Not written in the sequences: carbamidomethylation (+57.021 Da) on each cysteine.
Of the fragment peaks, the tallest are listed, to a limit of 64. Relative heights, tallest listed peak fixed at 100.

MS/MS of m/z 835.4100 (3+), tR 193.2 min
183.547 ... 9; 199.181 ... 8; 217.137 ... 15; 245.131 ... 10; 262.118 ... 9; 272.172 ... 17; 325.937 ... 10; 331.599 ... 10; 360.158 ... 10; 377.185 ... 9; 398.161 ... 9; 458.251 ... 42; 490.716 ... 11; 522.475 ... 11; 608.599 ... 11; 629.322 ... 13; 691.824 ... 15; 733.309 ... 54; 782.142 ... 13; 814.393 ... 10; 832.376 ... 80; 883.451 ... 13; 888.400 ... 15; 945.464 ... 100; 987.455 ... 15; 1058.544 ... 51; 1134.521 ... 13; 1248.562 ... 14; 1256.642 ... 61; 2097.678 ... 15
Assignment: IMDCPASLVFNPTILVCDWPR
Match confidence: 0.99
Formula: C112H174N28O31S3 | Calculated monoisotopic mass: 2503.2062 Da | Backbone bonds with an ion: 12 of 20 | Source protein: Chondroitin proteoglycan-2 (cpg-2, P41996) | Observed mass: 2503.208 Da | Order not fixed by the main ion series: I1-M2, C4-L8, P12-T13, C17-D18, P20-R21
Matched peaks:
* 217.137 = a2
* 245.131 = b2
* 262.118 = FN internal
* 272.172 = y2
* 360.158 = b3
* 458.251 = y3
* 733.309 = y5
* 832.376 = y6
* 888.400 = b8
* 945.464 = y7
* 987.455 = b9
* 1058.544 = y8
* 1134.521 = b10
* 1248.562 = b11
* 1256.642 = y10

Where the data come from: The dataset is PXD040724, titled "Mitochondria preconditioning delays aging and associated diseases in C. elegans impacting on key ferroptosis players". Source species: Caenorhabditis elegans. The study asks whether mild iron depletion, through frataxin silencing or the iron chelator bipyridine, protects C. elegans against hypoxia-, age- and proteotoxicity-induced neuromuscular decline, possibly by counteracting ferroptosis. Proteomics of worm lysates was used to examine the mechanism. About 4000 worms per sample lysed with a TissueLyser II, in-solution tryptic digestion, micro-SPE clean-up, LC-MS/MS on a Q Exactive. Recorded for this sample: material: whole worms; extract: tryptic digest of worm lysate. Protein cleavage by trypsin. Spectra were acquired on Q Exactive.